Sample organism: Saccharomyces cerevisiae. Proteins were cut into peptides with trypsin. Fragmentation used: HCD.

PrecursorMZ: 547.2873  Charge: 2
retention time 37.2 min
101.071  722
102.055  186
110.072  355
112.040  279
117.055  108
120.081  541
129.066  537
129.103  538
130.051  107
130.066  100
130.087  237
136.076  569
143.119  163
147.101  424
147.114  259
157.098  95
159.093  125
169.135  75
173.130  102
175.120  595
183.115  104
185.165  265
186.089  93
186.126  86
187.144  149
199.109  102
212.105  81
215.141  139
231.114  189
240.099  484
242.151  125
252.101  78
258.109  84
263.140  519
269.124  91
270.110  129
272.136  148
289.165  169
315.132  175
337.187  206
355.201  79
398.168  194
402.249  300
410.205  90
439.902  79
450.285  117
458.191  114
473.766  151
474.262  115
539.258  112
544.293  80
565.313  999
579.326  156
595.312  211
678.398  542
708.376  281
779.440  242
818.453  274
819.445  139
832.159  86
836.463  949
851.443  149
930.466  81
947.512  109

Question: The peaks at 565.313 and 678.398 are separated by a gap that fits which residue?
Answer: Delta = 113.085; match: leucine or isoleucine (L/I) (residue mass 113.084).

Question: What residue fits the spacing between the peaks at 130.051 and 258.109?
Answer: The interval measures 128.058 and matches glutamine (Q), residue mass 128.059.

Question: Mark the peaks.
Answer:
175.120 → y1
289.165 → y2
402.249 → y3
565.313 → y4
678.398 → y5
779.440 → y6
836.463 → y7
130.051 → b1
258.109 → b2
315.132 → b3
272.136 → y2-NH3
818.453 → y7-H2O
819.445 → y7-NH3
947.512 → y8-NH3
473.766 → y8-H2O++
474.262 → y8-NH3++
240.099 → b2-H2O
398.168 → b4-H2O
102.055 → a1
186.089 → QG internal
187.144 → TL-CO internal
215.141 → TL internal
101.071 → imm Q
136.076 → imm Y

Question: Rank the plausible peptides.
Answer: (ac)-SQGTLYINR
Confidence: confident

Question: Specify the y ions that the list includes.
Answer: y1, y2, y3, y4, y5, y6 and y7.

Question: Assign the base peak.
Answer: m/z 565.313 represents y4, namely the last 4 residues (YINR), charge 1+.